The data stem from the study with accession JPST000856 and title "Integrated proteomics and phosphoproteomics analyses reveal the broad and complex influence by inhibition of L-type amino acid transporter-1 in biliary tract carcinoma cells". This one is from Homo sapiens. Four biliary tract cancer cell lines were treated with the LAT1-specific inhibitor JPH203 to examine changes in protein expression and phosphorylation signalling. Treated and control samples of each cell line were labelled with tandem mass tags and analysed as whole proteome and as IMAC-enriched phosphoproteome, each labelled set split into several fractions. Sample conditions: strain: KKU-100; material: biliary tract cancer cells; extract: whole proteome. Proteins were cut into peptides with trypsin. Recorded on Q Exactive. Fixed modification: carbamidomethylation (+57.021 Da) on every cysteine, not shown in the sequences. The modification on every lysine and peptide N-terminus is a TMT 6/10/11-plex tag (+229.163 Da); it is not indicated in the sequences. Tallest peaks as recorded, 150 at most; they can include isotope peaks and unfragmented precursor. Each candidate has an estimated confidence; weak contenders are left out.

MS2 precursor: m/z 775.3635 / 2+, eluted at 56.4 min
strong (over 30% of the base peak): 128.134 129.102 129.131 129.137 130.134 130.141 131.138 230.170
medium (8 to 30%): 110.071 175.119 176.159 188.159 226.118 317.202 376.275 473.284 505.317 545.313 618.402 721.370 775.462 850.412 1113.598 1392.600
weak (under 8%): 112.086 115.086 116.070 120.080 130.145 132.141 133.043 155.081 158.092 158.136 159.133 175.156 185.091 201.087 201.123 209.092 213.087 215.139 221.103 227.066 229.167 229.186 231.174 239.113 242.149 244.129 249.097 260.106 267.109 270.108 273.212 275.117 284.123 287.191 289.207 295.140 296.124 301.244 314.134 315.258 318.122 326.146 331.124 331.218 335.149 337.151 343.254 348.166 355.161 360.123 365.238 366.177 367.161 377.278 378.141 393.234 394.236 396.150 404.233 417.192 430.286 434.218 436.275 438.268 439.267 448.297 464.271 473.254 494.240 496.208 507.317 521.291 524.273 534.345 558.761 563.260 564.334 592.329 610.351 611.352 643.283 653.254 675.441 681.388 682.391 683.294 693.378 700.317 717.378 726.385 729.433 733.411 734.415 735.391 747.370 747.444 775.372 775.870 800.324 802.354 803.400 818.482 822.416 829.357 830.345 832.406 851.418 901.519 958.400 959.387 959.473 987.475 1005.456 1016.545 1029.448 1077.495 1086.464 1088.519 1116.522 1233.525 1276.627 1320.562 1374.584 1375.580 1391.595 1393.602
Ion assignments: 131.138: reporter | 129.137: reporter | 130.134: reporter | 230.170: intact tag | 129.131: reporter | 130.141: reporter | 128.134: reporter | 110.071: Imm-H | 850.412: b6 | 175.119: y1 | 721.370: b5 | 317.202: b1 | 592.329: b4 | 289.207: a1 | 700.317: y5 | 434.218: y3 | 158.092: y1-NH3 | 231.174: intact tag 13C | 494.240: b7++ | 822.416: a6 | 521.291: b3 | 396.150: internal-EEH | 558.761: b8++ | 829.357: y6 | 318.122: y2-NH3 | 693.378: a5 | 564.334: a4 | 1086.464: y9 | 987.475: b7 | 436.275: a2 | 1233.525: y10 | 112.086: Imm-R-NH3 | 464.271: b2 | 563.260: y4 | 958.400: y7 | 378.141: internal-EEH-H2O | 1116.522: b8 | 851.418: b6 13C | 132.141: reporter 13C | 335.149: y2 | 130.145: reporter | 832.406: b6-H2O | 366.177: internal-HEV | 1029.448: y8 | 683.294: y5-NH3 | 348.166: internal-HEV-H2O | 133.043: Imm-C(cam) | 417.192: y3-NH3 | 959.473: a7 | 120.080: Imm-F | 1088.519: a8
Putative peptide: SFGAEEHEVCR
P(correct): 0.99
Mods: only the fixed ones | Chemical formula: C62[13C]4H101N18[15N]O22S | Monoisotopic mass: 1548.7194 Da | Error: -4.5 ppm | Intensity explained: 66% | Cleavages seen: 10 of 10 | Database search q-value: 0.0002 | Protein match: Antigen peptide transporter 2 (TAP2, Q03519) | Residues: 344-354 | Organism: Homo sapiens | Measured neutral mass: 1548.712 Da | Residues the ladder does not order: none